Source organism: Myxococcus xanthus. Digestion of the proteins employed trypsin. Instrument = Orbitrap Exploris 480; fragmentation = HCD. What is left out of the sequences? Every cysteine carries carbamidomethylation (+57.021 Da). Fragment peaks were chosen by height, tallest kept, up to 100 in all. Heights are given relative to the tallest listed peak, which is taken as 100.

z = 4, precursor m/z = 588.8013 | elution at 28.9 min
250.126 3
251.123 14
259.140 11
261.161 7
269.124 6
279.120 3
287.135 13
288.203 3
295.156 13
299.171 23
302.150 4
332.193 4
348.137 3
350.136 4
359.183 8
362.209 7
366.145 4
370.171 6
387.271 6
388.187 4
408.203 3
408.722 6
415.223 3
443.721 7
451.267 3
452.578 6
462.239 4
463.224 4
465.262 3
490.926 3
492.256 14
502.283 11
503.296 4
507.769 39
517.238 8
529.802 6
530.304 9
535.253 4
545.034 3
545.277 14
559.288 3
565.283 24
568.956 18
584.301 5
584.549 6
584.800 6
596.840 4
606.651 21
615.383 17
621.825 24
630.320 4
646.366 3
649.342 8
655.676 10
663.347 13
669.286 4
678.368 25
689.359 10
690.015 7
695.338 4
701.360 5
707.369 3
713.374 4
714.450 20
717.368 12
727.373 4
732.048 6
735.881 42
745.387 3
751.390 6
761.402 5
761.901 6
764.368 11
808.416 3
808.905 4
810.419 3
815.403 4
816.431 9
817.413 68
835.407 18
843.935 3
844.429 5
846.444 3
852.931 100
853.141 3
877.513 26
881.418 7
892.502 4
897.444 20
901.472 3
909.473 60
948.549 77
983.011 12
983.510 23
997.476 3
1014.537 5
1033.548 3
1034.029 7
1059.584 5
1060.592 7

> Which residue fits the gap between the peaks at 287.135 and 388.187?
Gap 101.052: threonine (T), residue mass 101.048.

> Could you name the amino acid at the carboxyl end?
It is arginine (R).

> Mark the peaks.
ion	m/z
y4^2	295.16
y6	815.40
y6^2	408.20
y7^2	443.72
y8	1014.54
y8^2	507.77
y9^2	565.28
y10^2	621.83
y11^2	678.37
y11^3	452.58
y12^2	735.88
y12^3	490.93
y13^2	817.41
y13^3	545.28
y14^2	852.93
y14^3	568.96
y15^2	909.47
y15^3	606.65
y16^2	983.01
y16^3	655.68
y17^2	1033.55
y17^3	689.36
y19^3	732.05
b4	287.14
b5	388.19
b6	535.25
b10	997.48
y12-NH3^2	727.37
y13-H2O^2	808.42
y14-H2O^2	843.94
y14-NH3^2	844.43
b4-H2O	269.12
b5-H2O	370.17
b6-H2O	517.24
b7-H2O	630.32
b8-H2O	701.36
a4	259.14
prec-H2O^4	584.30
prec-NH3^4	584.55
internal FL	261.16
internal AYD	350.14
internal TFL	362.21
prec-NH3^4 13C	584.80
y16^2 13C	983.51

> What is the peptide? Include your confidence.
TGGATFLAYDLIDKAPEERER
Match probability: 99%
Another precursor seems to contribute: VQAYVLDVLR/2 at m/z 588.34, with y2 288.20, b3 299.17, y3 387.27, y5 615.38, y6 714.45, y7 877.51, y8 948.55